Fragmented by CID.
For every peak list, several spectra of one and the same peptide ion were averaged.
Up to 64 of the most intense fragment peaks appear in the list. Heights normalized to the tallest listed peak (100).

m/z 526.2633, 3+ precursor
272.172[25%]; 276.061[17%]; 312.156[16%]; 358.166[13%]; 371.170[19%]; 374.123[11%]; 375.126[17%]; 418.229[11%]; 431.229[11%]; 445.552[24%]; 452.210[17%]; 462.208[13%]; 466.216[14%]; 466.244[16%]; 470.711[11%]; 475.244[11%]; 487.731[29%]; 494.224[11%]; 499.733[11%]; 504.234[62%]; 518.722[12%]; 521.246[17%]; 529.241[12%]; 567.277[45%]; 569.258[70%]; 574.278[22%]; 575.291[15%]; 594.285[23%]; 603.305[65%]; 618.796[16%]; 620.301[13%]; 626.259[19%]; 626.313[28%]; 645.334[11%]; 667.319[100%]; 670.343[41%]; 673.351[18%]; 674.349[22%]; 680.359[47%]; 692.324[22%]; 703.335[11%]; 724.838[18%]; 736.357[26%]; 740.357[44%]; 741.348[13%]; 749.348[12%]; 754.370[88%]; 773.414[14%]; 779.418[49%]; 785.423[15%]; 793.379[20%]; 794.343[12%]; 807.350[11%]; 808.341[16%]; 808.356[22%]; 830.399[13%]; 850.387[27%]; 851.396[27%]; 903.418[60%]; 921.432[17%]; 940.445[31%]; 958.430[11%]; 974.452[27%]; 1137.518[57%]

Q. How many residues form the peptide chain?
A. 13 amino acid residues.

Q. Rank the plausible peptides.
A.
* KDPVYAYHVEEAR (very high, 99%)

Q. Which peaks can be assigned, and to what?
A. 358.166 y(3)-17, 452.210 y(7)^2, 487.731 b(8)^2, 504.234 y(4), 569.258 y(9)^2, 594.285 int(PVYAY), 603.305 b(5), 618.796 y(10)^2, 667.319 y(11)^2, 674.349 b(6), 724.838 y(12)^2, 740.357 y(6), 741.348 y(6) isotope, 903.418 y(7), 974.452 b(8), 1137.518 y(9)